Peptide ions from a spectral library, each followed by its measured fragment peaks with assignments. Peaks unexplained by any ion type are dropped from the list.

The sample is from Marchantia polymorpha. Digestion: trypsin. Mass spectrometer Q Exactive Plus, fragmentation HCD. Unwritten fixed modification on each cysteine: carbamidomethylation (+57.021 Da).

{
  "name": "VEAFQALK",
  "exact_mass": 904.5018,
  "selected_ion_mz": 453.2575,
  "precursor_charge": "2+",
  "peaks": [[101.071, 10, "imm. Q"], [102.055, 26, "imm. E"], [120.081, 19, "imm. F"], [129.102, 22, "y1-H2O"], [130.086, 17, "y1-NH3"], [147.112, 25, "y1"], [201.123, 100, "a2"], [229.116, 43, "b2"], [260.196, 12, "y2"], [331.234, 18, "y3"], [347.171, 25, "int AFQ"], [418.208, 22, "int AFQA"], [459.290, 9, "y4"], [606.359, 16, "y5"], [677.396, 78, "y6"], [806.439, 42, "y7"]]
}
P(correct): 0.99

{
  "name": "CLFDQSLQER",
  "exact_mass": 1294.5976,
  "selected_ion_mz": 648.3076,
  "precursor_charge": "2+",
  "peaks": [[102.055, 17, "imm. E"], [120.081, 85, "imm. F"], [133.043, 8, "a1"], [175.119, 22, "y1"], [183.112, 13, "int SL-H2O"], [201.122, 8, "int SL"], [246.126, 100, "a2"], [274.121, 35, "b2"], [421.189, 8, "b3"], [545.308, 6, "y4"], [632.333, 22, "y5"], [760.389, 22, "y6"], [875.424, 34, "y7"], [1022.486, 63, "y8"]]
}
P(correct): 0.99

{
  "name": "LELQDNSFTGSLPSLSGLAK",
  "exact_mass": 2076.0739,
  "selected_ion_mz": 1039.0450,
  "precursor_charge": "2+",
  "peaks": [[120.081, 8, "imm. F"], [129.102, 11, "y1-H2O"], [147.112, 12, "y1"], [215.139, 13, "a2"], [218.150, 14, "y2"], [242.150, 18, "int LQ"], [243.134, 41, "b2"], [356.217, 10, "b3"], [357.176, 11, "int LQD"], [388.254, 17, "y4"], [475.290, 20, "y5"], [772.456, 100, "y8"], [885.539, 19, "y9"], [972.579, 8, "y10"], [1029.599, 45, "y11"], [1130.644, 46, "y12"], [1174.529, 8, "b11-H2O"], [1277.718, 31, "y13"], [1364.743, 20, "y14"], [1593.808, 30, "y16"]]
}
P(correct): 0.99

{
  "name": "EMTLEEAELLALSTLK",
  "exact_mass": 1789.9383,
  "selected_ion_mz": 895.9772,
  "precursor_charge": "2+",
  "peaks": [[147.112, 11, "y1"], [187.143, 29, "int TL-CO"], [215.138, 26, "int TL"], [233.094, 41, "a2"], [243.078, 10, "b2-H2O"], [243.132, 17, "int LE"], [259.091, 13, "int EE"], [260.195, 8, "y2"], [261.089, 33, "b2"], [330.127, 10, "int EEA"], [344.127, 71, "b3-H2O"], [344.180, 16, "int TLE"], [361.242, 17, "y3"], [362.136, 45, "b3"], [372.173, 10, "int LEE"], [448.274, 54, "y4"], [457.209, 37, "b4-H2O"], [473.224, 11, "int TLEE"], [475.220, 10, "b4"], [561.358, 32, "y5"], [586.249, 18, "b5-H2O"], [604.259, 10, "b5"], [632.394, 61, "y6"], [715.292, 12, "b6-H2O"], [745.477, 49, "y7"], [786.326, 10, "b7-H2O"], [858.561, 44, "y8"], [987.603, 61, "y9"], [1058.639, 81, "y10"], [1169.670, 11, "y11-H2O"], [1187.681, 94, "y11"], [1298.709, 16, "y12-H2O"], [1316.724, 100, "y12"], [1429.807, 32, "y13"], [1530.851, 25, "y14"]]
}
P(correct): 0.99